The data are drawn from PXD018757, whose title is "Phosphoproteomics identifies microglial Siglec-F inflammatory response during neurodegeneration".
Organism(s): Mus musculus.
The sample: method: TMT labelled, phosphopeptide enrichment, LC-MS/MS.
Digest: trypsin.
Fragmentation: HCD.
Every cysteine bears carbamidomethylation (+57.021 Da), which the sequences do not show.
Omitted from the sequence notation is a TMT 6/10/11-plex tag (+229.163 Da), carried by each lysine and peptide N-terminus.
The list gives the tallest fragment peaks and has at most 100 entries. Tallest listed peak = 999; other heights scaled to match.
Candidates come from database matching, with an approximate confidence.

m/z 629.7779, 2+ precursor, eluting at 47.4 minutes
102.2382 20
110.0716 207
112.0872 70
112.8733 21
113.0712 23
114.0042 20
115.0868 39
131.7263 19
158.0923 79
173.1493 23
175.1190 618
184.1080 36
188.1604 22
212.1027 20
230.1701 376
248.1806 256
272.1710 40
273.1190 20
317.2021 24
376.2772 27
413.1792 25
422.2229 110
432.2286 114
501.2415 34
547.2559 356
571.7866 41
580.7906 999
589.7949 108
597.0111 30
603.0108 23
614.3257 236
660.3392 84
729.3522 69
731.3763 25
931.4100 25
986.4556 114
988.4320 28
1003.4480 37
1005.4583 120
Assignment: SDDIAS[+79.9663]ADR
Chance of being right: 99%
Modifications: phosphorylation on S6
Precursor error: -2.3 ppm
Matched intensity: 71%
Backbone bonds with an ion: 6 of 8
Protein's organism: Mus musculus
Neutral mass: 1257.541 Da
Residues the ladder does not order: S6-D8
Identified fragments: R-NH3 immonium at 112.0872; y1-NH3 at 158.0923; y1 at 175.1190; intact tag at 230.1701; y2-NH3 at 273.1190; b1 at 317.2021; b2 at 432.2286; y5-H3PO4 at 501.2415; b3 at 547.2559; prec-H3PO4²⁺ at 580.7906; y6-H3PO4 at 614.3257; b4 at 660.3392; y7-H3PO4 at 729.3522; b5 at 731.3763; b8-H3PO4 at 986.4556